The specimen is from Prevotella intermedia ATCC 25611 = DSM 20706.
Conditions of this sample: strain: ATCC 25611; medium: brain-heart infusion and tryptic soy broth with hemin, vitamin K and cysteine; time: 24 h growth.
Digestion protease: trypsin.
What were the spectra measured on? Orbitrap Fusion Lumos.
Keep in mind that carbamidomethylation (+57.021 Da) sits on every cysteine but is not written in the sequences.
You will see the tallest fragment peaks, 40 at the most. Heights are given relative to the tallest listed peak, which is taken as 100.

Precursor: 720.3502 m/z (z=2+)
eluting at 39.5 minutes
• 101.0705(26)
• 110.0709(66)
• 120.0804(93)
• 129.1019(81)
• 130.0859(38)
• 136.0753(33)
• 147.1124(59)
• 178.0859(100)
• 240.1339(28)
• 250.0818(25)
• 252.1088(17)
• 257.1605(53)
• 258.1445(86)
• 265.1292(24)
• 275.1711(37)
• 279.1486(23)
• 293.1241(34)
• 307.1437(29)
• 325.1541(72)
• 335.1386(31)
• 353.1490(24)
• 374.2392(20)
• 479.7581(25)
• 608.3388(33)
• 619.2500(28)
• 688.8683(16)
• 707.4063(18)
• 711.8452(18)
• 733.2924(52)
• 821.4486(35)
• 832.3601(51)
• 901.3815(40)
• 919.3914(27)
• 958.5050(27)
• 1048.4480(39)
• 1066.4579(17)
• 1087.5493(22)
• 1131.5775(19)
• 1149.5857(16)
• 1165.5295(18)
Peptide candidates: {"[+42.0106]-YFEHNVSFVQK": "85%"}
Modified residues: acetylation on the N-terminus | Elemental formula: C68H94N16O19 | Matched intensity: 85% | Cleavages seen: 9 of 10 | Observed mass: 1438.686 Da | Stretches of unproven order: Y1-F2
Fragment matches:
mz,ion
147.1124,y1
275.1711,y2
374.2392,y3
608.3388,y5
707.4063,y6
821.4486,y7
958.5050,y8
479.7581,y8++
1087.5493,y9
353.1490,b2
619.2500,b4
733.2924,b5
832.3601,b6
919.3914,b7
1066.4579,b8
1165.5295,b9
129.1019,y1-H2O
130.0859,y1-NH3
257.1605,y2-H2O
258.1445,y2-NH3
335.1386,b2-H2O
901.3815,b7-H2O
1048.4480,b8-H2O
178.0859,a1
325.1541,a2
252.1088,int(HN)
101.0705,imm Q
110.0709,imm H
120.0804,imm F
136.0753,imm Y